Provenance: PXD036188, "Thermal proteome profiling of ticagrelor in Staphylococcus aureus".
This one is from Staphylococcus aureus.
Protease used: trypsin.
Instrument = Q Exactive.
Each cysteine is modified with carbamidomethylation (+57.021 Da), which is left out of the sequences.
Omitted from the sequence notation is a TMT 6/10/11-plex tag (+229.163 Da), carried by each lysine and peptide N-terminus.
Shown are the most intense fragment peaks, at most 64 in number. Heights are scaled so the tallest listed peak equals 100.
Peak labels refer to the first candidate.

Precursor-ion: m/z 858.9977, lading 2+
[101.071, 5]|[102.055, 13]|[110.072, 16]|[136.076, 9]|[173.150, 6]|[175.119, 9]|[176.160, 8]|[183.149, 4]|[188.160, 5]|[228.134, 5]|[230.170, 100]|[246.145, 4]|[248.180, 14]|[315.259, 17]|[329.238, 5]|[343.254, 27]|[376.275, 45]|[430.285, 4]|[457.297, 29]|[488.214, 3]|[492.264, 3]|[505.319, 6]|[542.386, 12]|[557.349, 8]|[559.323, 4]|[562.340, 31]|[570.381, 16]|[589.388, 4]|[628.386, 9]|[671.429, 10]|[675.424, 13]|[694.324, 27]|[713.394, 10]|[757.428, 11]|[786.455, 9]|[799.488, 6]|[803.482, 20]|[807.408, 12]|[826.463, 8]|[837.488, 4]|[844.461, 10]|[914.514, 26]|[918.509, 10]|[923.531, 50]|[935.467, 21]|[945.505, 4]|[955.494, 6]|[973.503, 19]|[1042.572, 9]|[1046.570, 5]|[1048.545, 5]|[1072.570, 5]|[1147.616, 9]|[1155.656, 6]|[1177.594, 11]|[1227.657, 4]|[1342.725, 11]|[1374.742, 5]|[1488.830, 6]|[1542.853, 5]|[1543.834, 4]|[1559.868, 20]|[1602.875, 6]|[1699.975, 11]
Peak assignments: y1 +K 376.275 | y2 +E 505.319 | y3 +G 562.340 | y4 +L 675.424 | y5 +Q 803.482 | y6 +D 918.509 | y7 +Q 1046.570 | y8 +T 1147.616 | y10 +NL 1374.742 | b1 +L 343.254 | b2 +N 457.297 | b3 +L 570.381 | b4 +T 671.429 | b5 +Q 799.488 | b6 +D 914.514 | b7 +Q 1042.572 | b8 +L 1155.656 | y5-NH3 786.455 | a1 315.259 | a3 542.386 | Imm-Q 101.071 | Imm-E 102.055 | cleaved tag 230.170
Likeliest peptide: LNLTQDQLGEK
Assignment confidence: 99%
Mods: only the fixed ones | Formula: C69[13C]8H131N17[15N]2O24 | Explained intensity: 52% | Backbone bonds with an ion: 10 of 10 | Neutral mass: 1715.981 Da | Residues whose order the peaks leave open: none